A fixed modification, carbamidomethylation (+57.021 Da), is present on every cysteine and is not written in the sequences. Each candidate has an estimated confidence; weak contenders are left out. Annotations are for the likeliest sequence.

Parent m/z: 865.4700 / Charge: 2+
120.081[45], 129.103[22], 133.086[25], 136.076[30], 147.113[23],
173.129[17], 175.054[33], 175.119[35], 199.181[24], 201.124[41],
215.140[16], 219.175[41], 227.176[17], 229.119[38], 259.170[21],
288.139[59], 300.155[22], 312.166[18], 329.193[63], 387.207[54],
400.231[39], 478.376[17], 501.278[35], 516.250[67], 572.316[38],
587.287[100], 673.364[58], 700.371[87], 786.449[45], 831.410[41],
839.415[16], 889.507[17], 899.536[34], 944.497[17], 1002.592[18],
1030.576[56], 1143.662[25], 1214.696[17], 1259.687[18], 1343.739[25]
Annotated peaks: 175.119: y1 +R; 329.193: y3 +PG; 400.231: y4 +A; 501.278: y5 +T; 572.316: y6 +A; 673.364: y7 +T; 786.449: y8 +L; 899.536: y9 +L; 1030.576: y10 +M; 1143.662: y11 +I; 1214.696: y12 +A; 1343.739: y13 +E; 175.054: b1 +(carb)-M; 288.139: b2 +L; 387.207: b3 +V; 516.250: b4 +E; 587.287: b5 +A; 700.371: b6 +I; 831.410: b7 +M; 944.497: b8 +L; 312.166: y3-17; 199.181: internal LL-28; 201.124: internal VE-28; 215.140: internal LT; 227.176: internal LL; 229.119: internal VE; 300.155: internal VEA
Best match: (carb)-MLVEAIMLLTATAPGR, 99%
Mass error: -0.7 ppm
Share of listed intensity explained: 78%
Bond coverage: 14 of 15
Protein's organism: Homo sapiens
Order not fixed by the main ion series: P14-G15

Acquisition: Biological source: Homo sapiens. Proteolysis was carried out with trypsin. Tandem mass spectra were obtained by HCD.